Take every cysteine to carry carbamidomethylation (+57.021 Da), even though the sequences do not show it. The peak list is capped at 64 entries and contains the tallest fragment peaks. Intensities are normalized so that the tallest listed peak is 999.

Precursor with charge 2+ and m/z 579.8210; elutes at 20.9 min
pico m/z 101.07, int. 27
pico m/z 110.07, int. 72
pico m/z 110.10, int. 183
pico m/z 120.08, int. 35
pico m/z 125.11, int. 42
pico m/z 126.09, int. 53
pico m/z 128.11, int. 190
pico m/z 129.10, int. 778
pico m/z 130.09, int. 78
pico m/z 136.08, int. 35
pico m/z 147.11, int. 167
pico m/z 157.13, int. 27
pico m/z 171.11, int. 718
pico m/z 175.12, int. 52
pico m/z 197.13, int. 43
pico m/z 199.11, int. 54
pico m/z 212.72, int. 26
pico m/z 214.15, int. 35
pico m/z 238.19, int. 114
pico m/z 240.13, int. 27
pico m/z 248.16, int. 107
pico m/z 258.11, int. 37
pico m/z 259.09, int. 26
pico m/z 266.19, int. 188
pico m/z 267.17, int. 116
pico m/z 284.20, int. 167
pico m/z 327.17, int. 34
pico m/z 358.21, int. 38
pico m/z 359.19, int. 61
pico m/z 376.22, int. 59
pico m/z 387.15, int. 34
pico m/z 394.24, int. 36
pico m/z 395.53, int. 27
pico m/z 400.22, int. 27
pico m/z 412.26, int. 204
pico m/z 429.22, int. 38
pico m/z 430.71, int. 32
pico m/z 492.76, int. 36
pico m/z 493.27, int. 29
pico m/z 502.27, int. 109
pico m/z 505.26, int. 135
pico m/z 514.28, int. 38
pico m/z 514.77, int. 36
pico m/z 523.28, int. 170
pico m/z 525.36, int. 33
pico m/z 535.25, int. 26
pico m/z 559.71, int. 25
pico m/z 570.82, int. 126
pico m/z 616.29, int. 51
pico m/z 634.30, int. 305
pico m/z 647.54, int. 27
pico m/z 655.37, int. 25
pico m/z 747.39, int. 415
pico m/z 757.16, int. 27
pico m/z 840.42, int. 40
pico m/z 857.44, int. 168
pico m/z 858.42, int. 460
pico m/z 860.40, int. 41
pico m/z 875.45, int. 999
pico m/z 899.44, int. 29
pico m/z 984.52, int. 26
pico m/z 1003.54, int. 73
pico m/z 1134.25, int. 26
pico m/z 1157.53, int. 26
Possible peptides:
1) (ac)-LKQIEEQTK - secure, 99%
Formula: C50H87N13O18
Monoisotopic mass: 1157.6292 Da
Precursor mass error: -1.5 ppm
Intensity explained: 69%
Protein match: Moesin (MSN, P26038)
Protein positions: 351-359
Neutral mass: 1157.627 Da
Fragment ions: 147.11 is y1 | 248.16 is y2 | 376.22 is y3 | 505.26 is y4 | 634.30 is y5 | 747.39 is y6 | 875.45 is y7 | 1003.54 is y8 | 502.27 is y8^2+ | 284.20 is b2 | 412.26 is b3 | 129.10 is y1-H2O | 130.09 is y1-NH3 | 358.21 is y3-H2O | 359.19 is y3-NH3 | 616.29 is y5-H2O | 857.44 is y7-H2O | 858.42 is y7-NH3 | 429.22 is y7-H2O^2+ | 493.27 is y8-H2O^2+ | 266.19 is b2-H2O | 267.17 is b2-NH3 | 128.11 is a1 | 570.82 is precursor-H2O^2+ | 258.11 is int(EQ) | 259.09 is int(EE) | 387.15 is int(EEQ) | 101.07 is imm Q

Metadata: The biological material was derived from Homo sapiens. Protease: trypsin. Fragmentation mode: HCD.